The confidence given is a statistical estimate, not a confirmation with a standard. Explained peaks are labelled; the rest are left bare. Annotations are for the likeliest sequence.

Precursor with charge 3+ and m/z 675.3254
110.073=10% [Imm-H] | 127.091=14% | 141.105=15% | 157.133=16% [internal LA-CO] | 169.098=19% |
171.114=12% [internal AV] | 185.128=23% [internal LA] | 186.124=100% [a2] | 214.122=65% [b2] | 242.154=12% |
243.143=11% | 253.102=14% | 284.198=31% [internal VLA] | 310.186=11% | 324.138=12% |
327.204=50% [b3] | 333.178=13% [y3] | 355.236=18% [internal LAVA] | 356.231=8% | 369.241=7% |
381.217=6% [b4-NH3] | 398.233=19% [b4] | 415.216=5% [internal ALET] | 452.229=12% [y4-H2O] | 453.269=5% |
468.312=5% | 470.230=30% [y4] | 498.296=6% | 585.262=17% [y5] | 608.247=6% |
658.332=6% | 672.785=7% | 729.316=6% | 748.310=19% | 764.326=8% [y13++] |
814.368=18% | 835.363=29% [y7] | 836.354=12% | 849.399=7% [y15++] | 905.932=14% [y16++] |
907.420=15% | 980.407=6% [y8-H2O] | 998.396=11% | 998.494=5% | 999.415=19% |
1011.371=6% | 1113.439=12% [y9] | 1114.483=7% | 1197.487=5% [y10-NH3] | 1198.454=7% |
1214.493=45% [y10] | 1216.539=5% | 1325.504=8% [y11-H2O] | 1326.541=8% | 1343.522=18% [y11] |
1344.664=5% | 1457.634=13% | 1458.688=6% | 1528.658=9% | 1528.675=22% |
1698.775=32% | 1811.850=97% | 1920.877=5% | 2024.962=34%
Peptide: NVLAVALETDYSYDHADK
Reliability: 0.99
Could also be: none in contention
Modifications: none
Chemical formula: C89H134N22O32
Theoretical neutral mass: 2022.9535 Da
Precursor error: +0.5 ppm
Backbone bonds with an ion: 11 of 17
Measured neutral mass: 2022.954 Da
Residues whose order the peaks leave open: N1-V2, A6-L7, D10-Y11, S12-Y13, A16-K18

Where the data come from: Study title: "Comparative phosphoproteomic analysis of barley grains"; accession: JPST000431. Sample conditions: organism: Hordeum vulgare; material: seed embryo; extract: phosphopeptide enrichment (HAMMOC). The digestion used trypsin. Spectra were acquired on TripleTOF 5600.